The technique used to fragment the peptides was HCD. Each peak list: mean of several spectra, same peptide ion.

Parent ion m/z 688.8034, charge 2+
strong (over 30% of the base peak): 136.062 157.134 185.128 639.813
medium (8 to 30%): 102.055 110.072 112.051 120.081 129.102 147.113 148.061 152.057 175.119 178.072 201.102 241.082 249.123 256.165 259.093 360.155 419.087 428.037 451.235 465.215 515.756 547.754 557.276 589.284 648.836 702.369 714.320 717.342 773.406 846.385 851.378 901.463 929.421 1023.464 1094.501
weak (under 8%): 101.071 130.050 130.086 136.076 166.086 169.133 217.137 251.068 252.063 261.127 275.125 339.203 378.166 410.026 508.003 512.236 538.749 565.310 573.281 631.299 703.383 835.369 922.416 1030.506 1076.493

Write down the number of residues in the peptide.
Length: 12 residues.

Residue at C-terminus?
F (phenylalanine).

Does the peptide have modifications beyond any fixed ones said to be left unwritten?
Yes. To be listed: phosphorylation on T11.

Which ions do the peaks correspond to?
166.086 = y1; 185.128 = b2; 256.165 = b3; 565.310 = b6; 702.369 = b7; 773.406 = b8; 901.463 = b9; 451.235 = b9++; 1030.506 = b10; 515.756 = b10++; 249.123 = y2-H3PO4; 378.166 = y3-H3PO4; 714.320 = y6-H3PO4; 851.378 = y7-H3PO4; 922.416 = y8-H3PO4; 1023.464 = y9-H3PO4; 512.236 = y9-H3PO4++; 1094.501 = y10-H3PO4; 547.754 = y10-H3PO4++; 339.203 = b4-H2O; 557.276 = b11-H3PO4++; 157.134 = a2; 639.813 = p-H3PO4++; 275.125 = int(HH); 101.071 = imm Q; 102.055 = imm E; 110.072 = imm H; 120.081 = imm F; 703.383 = b7 M+1

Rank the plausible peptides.
AIATAHHAQET[Phospho]F, probability 99%

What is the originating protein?
Anthranilate synthase component 1 (trpE, P00895), residues 509 to 520.